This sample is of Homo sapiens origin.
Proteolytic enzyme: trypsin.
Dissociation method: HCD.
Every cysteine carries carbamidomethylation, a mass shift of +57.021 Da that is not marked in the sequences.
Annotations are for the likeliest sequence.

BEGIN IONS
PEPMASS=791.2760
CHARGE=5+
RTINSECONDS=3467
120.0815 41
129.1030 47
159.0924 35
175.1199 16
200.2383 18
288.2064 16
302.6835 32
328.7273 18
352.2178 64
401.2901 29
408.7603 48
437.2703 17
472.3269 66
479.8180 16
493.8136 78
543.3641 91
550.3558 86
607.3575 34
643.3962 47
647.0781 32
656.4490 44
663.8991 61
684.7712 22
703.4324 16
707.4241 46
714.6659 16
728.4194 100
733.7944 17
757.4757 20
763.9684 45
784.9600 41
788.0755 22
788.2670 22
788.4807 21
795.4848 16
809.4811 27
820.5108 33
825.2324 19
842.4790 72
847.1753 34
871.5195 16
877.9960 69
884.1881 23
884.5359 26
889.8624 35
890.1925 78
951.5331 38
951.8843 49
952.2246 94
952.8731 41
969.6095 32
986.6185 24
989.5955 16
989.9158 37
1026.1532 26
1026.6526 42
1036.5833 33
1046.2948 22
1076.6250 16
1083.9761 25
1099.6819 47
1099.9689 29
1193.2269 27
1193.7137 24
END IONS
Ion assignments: imm F = 120.08, imm W = 159.09, y1 = 175.12, y2 = 288.21, b6++ = 302.68, y6++ = 328.73, b7++ = 352.22, y3 = 401.29, b8++ = 408.76, b9++ = 437.27, y4 = 472.33, b10++ = 493.81, y5 = 543.36, b11++ = 550.36, y11++ = 607.36, b12++ = 643.40, y6 = 656.45, y12++ = 663.90, b7 = 703.43, b13++ = 707.42, y13++ = 728.42, b14++ = 763.97, y14++ = 784.96, b22+++ = 795.48, y22+++ = 809.48, b15++ = 820.51, y15++ = 842.48, y23+++ = 847.18, y16++ = 878.00, y24+++ = 889.86, y24+++ iso1 = 890.19, y17++ = 951.53, y25+++ = 951.88, y25+++ iso1 = 952.22, b18++ = 969.61, b10 = 986.62, b19++ = 1026.15, b19++ iso1 = 1026.65, y19++ = 1036.58, y28+++ = 1046.29, y29+++ = 1083.98, b20++ = 1099.68
Call: AGKPHLVLGLLWQIIKIGLFADIELSRNEALAALLR, probability 99%
Molecular formula: C185H307N49O46
Calculated monoisotopic mass: 3951.3190 Da
Mass error: +6.2 ppm
Matched intensity: 78%
Protein: Plastin-3 (PLS3, P13797)